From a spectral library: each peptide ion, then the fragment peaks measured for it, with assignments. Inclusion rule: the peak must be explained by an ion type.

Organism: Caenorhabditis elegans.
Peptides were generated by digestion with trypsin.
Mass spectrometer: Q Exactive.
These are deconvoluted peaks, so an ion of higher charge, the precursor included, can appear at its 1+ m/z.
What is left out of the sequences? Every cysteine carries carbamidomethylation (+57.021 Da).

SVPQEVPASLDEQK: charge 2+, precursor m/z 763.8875
147.113;2 = y1, 159.113;9 = a2,
187.108;2 = b2, 198.123;6 = int(PQ-CO),
226.119;35 = int(PQ), 258.108;2 = int(QE),
275.171;2 = y2, 355.162;51 = int(PQE),
386.204;2 = y3-H2O, 404.212;2 = y3,
454.230;32 = int(VPQE), 519.240;4 = y4,
719.355;6 = y6, 790.391;2 = y7,
869.440;2 = y8-H2O, 887.448;100 = y8,
986.514;15 = y9, 1115.550;26 = y10,
1323.646;8 = y12-NH3, 1340.667;43 = y12
Confidence: 99%

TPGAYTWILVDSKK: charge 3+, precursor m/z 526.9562
147.112;9 = y1, 159.091;47 = imm(W),
185.165;12 = int(LV-CO), 199.180;10 = int(IL-CO),
213.159;7 = int(LV), 216.134;21 = int(SK),
226.117;13 = int(PGA), 227.176;8 = int(IL),
362.239;27 = y3, 389.181;7 = int(PGAY),
472.212;7 = b5-H2O, 477.264;36 = y4,
490.231;10 = b5, 573.263;15 = b6-H2O,
576.339;72 = y5, 591.282;8 = b6,
689.419;100 = y6, 777.358;27 = b7,
802.503;15 = y7
Confidence: 99%

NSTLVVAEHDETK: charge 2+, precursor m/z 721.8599
147.112;7 = y1, 174.087;9 = a2,
187.144;5 = int(TL-CO), 202.082;34 = b2,
215.139;5 = int(TL), 248.160;11 = y2,
267.108;11 = int(EH), 285.119;55 = b3-H2O,
303.132;8 = b3, 398.203;36 = b4-H2O,
416.214;14 = b4, 492.227;6 = y4,
515.280;4 = b5, 629.291;23 = y5,
758.334;16 = y6, 829.371;40 = y7,
928.435;100 = y8, 1027.505;82 = y9,
1140.588;16 = y10
Confidence: 99%

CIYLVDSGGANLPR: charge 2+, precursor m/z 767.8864
246.127;100 = a2, 249.160;9 = int(IY-CO),
272.172;12 = y2, 274.122;68 = b2,
277.154;11 = int(IY), 409.190;6 = a3,
437.184;60 = b3, 550.270;10 = b4,
622.319;8 = y12-H2O^2+, 684.378;14 = y7,
771.411;44 = y8, 886.437;84 = y9,
985.506;70 = y10, 1098.590;42 = y11,
1261.653;66 = y12
Confidence: 99%

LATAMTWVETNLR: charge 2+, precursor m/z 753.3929
157.133;40 = a2, 173.091;15 = int(AT),
175.119;24 = y1, 185.128;40 = b2,
268.164;46 = b3-H2O, 286.177;21 = b3,
288.134;8 = int(TW), 339.203;11 = b4-H2O,
503.296;17 = y4, 589.296;23 = b6,
632.339;73 = y5, 731.408;79 = y6,
917.485;24 = y7, 1149.572;100 = y9
Confidence: 99%

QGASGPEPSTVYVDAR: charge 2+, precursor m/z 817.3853
155.081;2 = int(GP), 157.097;4 = int(PS-CO),
185.091;4 = int(PS), 227.103;10 = int(PE),
246.156;38 = y2, 284.124;4 = int(GPE),
361.181;6 = y3, 623.315;35 = y5,
722.383;15 = y6, 823.428;10 = y7,
910.459;12 = y8, 1007.515;100 = y9,
1136.557;2 = y10
Confidence: 90%